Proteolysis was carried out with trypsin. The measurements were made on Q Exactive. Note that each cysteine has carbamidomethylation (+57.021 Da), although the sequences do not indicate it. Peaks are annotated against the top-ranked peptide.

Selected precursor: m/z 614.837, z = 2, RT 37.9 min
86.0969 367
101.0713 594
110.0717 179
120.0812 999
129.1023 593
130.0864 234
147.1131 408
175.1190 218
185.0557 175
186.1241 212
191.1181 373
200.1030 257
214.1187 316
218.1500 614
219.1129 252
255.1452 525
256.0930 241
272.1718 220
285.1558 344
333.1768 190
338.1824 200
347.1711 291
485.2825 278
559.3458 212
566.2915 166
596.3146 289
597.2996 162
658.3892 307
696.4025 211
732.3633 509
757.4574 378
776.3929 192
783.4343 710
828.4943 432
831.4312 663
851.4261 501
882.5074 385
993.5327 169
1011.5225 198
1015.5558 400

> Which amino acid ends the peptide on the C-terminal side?
Lysine, K.

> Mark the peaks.
| m/z | ion |
|---|---|
| 147.1131 | y1 +K |
| 218.1500 | y2 +A |
| 333.1768 | y3 +D |
| 559.3458 | y5 +LI |
| 696.4025 | y6 +H |
| 783.4343 | y7 +S |
| 882.5074 | y8 +V |
| 219.1129 | b2 +FA |
| 347.1711 | b3 +Q |
| 1011.5225 | b9 |
| 129.1023 | y1-18 |
| 130.0864 | y1-17 |
| 191.1181 | a2 |
| 200.1030 | internal AQ |
| 338.1824 | internal SHL |
| 86.0969 | Imm-L/I |
| 101.0713 | Imm-Q |
| 110.0717 | Imm-H |
| 120.0812 | Imm-F |

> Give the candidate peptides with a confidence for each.
FAQVSHLIDAK, probability 99%